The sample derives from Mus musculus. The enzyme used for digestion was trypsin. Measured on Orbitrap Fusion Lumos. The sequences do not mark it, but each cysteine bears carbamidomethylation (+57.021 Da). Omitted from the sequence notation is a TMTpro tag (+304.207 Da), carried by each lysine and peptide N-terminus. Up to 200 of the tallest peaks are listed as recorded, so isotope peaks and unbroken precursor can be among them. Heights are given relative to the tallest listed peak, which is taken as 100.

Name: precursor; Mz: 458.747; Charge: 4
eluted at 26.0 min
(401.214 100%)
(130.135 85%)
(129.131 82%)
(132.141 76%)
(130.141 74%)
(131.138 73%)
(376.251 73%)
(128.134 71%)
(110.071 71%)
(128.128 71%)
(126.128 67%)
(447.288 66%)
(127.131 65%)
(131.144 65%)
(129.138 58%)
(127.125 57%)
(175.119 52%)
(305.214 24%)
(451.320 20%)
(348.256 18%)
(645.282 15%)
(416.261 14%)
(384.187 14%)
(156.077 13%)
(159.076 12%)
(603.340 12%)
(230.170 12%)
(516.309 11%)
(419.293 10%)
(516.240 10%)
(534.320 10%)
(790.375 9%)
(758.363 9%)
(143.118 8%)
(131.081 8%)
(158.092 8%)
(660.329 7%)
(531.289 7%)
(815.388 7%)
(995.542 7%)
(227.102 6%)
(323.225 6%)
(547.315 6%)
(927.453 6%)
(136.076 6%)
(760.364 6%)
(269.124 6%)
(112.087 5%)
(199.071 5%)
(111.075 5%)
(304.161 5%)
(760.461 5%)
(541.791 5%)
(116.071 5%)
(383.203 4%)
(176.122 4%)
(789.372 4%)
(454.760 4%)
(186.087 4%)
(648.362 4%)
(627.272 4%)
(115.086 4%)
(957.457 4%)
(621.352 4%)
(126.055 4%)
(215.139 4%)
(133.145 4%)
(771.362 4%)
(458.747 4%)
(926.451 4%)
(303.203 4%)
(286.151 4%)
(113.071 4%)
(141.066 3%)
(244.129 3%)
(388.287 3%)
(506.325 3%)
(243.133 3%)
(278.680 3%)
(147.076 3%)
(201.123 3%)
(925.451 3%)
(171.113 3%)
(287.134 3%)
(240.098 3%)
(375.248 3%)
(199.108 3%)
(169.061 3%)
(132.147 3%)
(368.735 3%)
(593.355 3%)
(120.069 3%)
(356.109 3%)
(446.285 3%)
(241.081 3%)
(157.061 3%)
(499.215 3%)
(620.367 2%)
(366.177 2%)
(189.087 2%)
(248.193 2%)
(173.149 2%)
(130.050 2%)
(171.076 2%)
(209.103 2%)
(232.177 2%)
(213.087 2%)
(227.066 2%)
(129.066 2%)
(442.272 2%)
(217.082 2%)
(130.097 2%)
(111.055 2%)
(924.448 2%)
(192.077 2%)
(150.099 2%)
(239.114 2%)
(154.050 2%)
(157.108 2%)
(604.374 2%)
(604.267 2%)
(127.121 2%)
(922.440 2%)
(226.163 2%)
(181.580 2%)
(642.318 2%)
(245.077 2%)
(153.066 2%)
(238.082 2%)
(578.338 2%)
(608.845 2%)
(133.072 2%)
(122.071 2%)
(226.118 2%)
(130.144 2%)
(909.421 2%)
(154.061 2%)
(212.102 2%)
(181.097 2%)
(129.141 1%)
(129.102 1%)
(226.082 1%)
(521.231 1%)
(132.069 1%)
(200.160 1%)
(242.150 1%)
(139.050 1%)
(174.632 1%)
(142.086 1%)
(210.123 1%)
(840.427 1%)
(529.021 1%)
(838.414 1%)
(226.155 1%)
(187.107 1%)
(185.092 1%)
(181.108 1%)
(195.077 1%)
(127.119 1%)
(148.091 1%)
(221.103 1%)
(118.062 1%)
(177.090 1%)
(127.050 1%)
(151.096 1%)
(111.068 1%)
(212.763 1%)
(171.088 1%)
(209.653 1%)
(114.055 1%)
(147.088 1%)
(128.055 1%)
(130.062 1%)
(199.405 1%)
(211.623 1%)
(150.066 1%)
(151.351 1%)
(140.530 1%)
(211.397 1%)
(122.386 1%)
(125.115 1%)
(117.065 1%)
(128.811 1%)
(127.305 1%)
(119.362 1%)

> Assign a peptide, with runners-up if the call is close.
AASSESSGDREK
Conf.: high

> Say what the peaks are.
112.087 (immonium R-NH3), 126.128 (reporter ion), 127.119 (reporter ion), 127.121 (reporter ion), 127.125 (reporter ion), 127.131 (reporter ion), 128.128 (reporter ion), 128.134 (reporter ion), 129.131 (reporter ion), 129.138 (reporter ion), 129.141 (reporter ion), 130.135 (reporter ion), 130.141 (reporter ion), 130.144 (reporter ion), 131.138 (reporter ion), 131.144 (reporter ion), 132.141 (reporter ion), 132.147 (reporter ion), 133.145 (reporter ion), 226.163 (y1++), 305.214 (intact tag), 348.256 (a1), 368.735 (y3++), 376.251 (b1), 419.293 (a2), 447.288 (b2), 451.320 (y1), 454.760 (y5++), 458.747 (p++++), 506.325 (a3), 516.309 (b3-H2O), 534.320 (b3), 541.791 (y7++), 593.355 (a4), 603.340 (b4-H2O), 621.352 (b4), 995.542 (y6)

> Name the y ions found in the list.
y1, y3, y5, y6 and y7.

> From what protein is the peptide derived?
Splicing factor 3B subunit 2 (Sf3b2, Q3UJB0), residues 324 to 335.

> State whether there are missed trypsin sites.
1: after R10.